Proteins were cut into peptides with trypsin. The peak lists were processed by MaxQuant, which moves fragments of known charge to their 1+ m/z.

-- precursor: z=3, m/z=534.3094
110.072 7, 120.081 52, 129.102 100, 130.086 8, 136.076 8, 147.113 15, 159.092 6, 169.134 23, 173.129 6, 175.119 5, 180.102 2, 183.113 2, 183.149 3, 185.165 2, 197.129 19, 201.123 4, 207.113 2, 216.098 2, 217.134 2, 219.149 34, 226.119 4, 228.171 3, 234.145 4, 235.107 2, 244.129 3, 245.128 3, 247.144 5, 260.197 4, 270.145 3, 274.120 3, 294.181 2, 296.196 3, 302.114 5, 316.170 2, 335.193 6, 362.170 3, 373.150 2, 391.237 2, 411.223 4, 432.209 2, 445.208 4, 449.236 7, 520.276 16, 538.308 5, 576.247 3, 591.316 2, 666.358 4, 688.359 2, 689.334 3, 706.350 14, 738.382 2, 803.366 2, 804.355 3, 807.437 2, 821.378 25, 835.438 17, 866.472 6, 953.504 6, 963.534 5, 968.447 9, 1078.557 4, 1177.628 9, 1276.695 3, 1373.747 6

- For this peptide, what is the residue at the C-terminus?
  Lysine (K).

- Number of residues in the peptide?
  Residues: 14.

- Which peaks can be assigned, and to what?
  147.113 y1+ +K
260.197 y2+ +L
391.237 y3+ +M
520.276 y4+ +E
591.316 y5+ +A
738.382 y6+ +F
835.438 y7+ +P
963.534 y8+ +K
1078.557 y9+ +D
1177.628 y10+ +V
1276.695 y11+ +V
1373.747 y12+ +P
228.171 b2+ +VK
129.102 y1-H2O+
130.086 y1-NH3+
296.196 internal-PVV
411.223 internal-PVVD
445.208 internal-PFAE
576.247 internal-PFAEM
689.334 internal-PFAEML
120.081 imm. F

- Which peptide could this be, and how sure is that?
    VKPVVDKPFAEMLK 0.99

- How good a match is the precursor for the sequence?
  The theoretical m/z is 534.3092, which gives an error of +0.3 ppm.

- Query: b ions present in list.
  b2.

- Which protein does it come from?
  Surfeit locus protein 6 homolog (LOC118262390, A0A9R0EET5, Spodoptera frugiperda), residues 114 to 127.